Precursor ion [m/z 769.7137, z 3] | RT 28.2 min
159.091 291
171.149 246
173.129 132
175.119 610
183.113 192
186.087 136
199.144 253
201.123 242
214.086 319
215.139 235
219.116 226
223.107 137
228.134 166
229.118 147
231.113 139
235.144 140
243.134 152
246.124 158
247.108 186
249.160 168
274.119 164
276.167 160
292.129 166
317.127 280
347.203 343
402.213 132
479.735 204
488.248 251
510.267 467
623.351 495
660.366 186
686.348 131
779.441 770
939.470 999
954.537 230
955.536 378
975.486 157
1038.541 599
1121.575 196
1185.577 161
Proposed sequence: QYKPSVSNAFM(+15.99)VC(+57.02)GVLYATR
Confidence: secure, 99%
Elemental formula: C102H159N27O30S2
Theoretical neutral mass: 2306.1188 Da
Mass error: +0.2 ppm
Bond coverage: 11 of 19
Fragment assignments:
| m/z | ion |
|---|---|
| 939.470 | y8 |
| 779.441 | y7 |
| 175.119 | y1 |
| 1038.541 | y9 |
| 623.351 | y5 |
| 510.267 | y4 |
| 347.203 | y3 |
| 317.127 | int(VC(+57.02)G) |
| 488.248 | b9(2+) |
| 479.735 | b9-17(2+) |
| 1121.575 | y10-64 |
| 292.129 | b2 |
| 274.119 | b2-18 |
| 1185.577 | y10 |
| 276.167 | y2 |
| 975.486 | b9 |
| 186.087 | int(NA) |
| 402.213 | b3-18 |
| 686.348 | b6-17 |

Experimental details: Digestion protease: trypsin. Note that the data were acquired on Q Exactive with HCD fragmentation.